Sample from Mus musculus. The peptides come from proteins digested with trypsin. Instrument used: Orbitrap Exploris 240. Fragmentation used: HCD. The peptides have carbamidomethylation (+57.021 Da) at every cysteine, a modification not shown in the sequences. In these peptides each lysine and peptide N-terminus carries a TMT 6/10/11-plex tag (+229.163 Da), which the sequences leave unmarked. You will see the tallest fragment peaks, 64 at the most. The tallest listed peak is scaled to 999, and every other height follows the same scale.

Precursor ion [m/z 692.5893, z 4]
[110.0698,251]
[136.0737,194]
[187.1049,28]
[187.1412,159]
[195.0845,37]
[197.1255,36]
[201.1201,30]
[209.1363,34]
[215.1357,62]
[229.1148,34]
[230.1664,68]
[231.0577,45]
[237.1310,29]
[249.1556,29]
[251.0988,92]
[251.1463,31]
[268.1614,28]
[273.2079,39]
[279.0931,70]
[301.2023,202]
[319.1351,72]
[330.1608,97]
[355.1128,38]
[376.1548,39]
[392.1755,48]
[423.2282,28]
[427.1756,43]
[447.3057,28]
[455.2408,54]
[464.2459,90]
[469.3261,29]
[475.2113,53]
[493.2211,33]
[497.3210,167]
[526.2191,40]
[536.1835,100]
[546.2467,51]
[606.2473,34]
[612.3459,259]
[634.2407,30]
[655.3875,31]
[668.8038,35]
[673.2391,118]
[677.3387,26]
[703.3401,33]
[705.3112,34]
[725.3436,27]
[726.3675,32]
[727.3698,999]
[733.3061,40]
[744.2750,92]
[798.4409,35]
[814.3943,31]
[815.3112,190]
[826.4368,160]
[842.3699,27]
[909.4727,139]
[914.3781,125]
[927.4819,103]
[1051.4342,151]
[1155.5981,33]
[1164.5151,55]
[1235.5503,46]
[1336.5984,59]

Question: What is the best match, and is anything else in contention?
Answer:
1. APVDDVTLDYLTALHVAAHCGHY, 99%

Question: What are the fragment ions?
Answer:
- 319.1351: y2
- 376.1548: y3
- 536.1835: y4
- 673.2391: y5
- 744.2750: y6
- 815.3112: y7
- 914.3781: y8
- 1051.4342: y9
- 526.2191: y9²⁺
- 1164.5151: y10
- 1235.5503: y11
- 1336.5984: y12
- 668.8038: y12²⁺
- 725.3436: y13²⁺
- 301.2023: b1
- 497.3210: b3
- 612.3459: b4
- 727.3698: b5
- 826.4368: b6
- 927.4819: b7
- 1155.5981: b9
- 909.4727: b7-H2O
- 273.2079: a1
- 469.3261: a3
- 798.4409: a6
- 187.1412: int(TL-CO)
- 195.0845: int(GH)
- 197.1255: int(PV)
- 201.1201: int(VT)
- 209.1363: int(HV-CO)
- 215.1357: int(TL)
- 229.1148: int(LD)
- 231.0577: int(DD)
- 237.1310: int(HV)
- 251.0988: int(DY-CO)
- 251.1463: int(LH)
- 279.0931: int(DY)
- 330.1608: int(TLD)
- 355.1128: int(HCG)
- 392.1755: int(LDY)
- 423.2282: int(TALH)
- 427.1756: int(PVDD)
- 493.2211: int(TLDY)
- 110.0698: H immonium
- 136.0737: Y immonium
- 230.1664: cleaved tag

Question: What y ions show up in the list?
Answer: y2, y3, y4, y5, y6, y7, y8, y9, y10, y11, y12 and y13.